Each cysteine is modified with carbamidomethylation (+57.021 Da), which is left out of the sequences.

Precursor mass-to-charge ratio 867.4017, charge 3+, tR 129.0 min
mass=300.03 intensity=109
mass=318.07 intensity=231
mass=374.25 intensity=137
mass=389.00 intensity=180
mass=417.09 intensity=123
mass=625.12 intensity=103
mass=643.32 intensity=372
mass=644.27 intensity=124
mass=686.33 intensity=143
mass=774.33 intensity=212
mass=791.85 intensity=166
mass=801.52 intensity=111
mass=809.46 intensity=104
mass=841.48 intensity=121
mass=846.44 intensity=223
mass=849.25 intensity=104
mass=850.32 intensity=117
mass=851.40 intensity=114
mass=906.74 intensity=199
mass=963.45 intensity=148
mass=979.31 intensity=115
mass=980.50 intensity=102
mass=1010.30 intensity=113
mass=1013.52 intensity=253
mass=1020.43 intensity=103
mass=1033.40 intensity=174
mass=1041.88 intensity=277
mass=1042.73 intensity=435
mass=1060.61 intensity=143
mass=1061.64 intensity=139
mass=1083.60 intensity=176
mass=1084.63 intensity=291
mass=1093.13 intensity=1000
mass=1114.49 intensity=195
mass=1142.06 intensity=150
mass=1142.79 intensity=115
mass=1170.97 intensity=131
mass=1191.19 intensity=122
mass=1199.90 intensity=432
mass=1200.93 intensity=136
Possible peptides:
1. TTDVTGTIELPEGVEM[+15.9949]VMPGDNIK with a calcium ion in place of two protons (+37.947 Da); the site is not settled - 85%
From protein: Elongation factor Tu (tufA, P0A6N3)
Position in protein: 335-358
Protein's organism: Escherichia coli
Annotation: 300.03 [b(3)-H2O] | 318.07 [b(3)] | 374.25 [y(3)] | 417.09 [b(4)] | 643.32 [y(6)] | 644.27 [y(6) 13C] | 774.33 [y(7)] | 906.74 [y(16)(2+)] | 979.31 [b(18)(2+)] | 1013.52 [y(18)(2+) or b(10)-H2O] | 1020.43 [y(9)] | 1041.88 [y(19)(2+)] | 1083.60 [y(20)-H2O(2+)] | 1142.06 [y(21)(2+)] | 1170.97 [b(22)(2+)] | 1199.90 [y(22)(2+)]

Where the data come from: Source organism: Escherichia coli. The sample: material: cells. Proteins were cut into peptides with trypsin. Measured on LTQ Orbitrap Elite (CID). Fragment tolerance: 0.5 m/z.